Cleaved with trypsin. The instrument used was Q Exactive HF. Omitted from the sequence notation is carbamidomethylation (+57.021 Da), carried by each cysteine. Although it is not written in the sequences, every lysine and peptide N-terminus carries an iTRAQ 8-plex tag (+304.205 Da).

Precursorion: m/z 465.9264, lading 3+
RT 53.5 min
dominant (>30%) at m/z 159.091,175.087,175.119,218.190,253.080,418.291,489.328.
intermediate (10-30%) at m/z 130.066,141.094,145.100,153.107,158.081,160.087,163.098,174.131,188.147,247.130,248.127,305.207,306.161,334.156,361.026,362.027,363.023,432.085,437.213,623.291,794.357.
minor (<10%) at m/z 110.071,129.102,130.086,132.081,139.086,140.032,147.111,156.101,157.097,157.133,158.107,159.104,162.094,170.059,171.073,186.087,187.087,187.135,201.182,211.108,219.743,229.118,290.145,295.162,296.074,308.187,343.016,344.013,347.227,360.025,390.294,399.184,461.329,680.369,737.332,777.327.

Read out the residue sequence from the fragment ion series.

A neutral mass of 1394.757 Da follows from the precursor at m/z 465.9264 with charge 3+.

Start at 19.018 (water plus a proton) and follow the y series from the C-terminus:
y1 175.119: +156.101 = R
y2 290.145: +115.026 = D
y3 437.213: +147.068 = F
y4 623.291: +186.078 = W
y5 737.332: +114.041 = N
y6 794.357: +57.025 = G
Final y -> MH+: 601.41 = an unread stretch

b ions read from the N-terminal end; the starting point is a proton (1.007):
b1 418.291: +417.284 = L/I with the terminal +304.21
b2 489.328: +71.037 = A

b 489.328 plus y 794.357 differs from the neutral mass plus two protons by 113.09 = L/I

The matched peptide is LAIGNWFDR, calculated mass 1394.761 Da. These steps cannot tell L from I.

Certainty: secure, 99%
Fragment ions:
| m/z | ion |
|---|---|
| 159.091 | immonium W |
| 175.119 | y1 |
| 290.145 | y2 |
| 418.291 | b1 |
| 437.213 | y3 |
| 489.328 | b2 |
| 623.291 | y4 |
| 737.332 | y5 |
| 777.327 | y6-NH3 |
| 794.357 | y6 |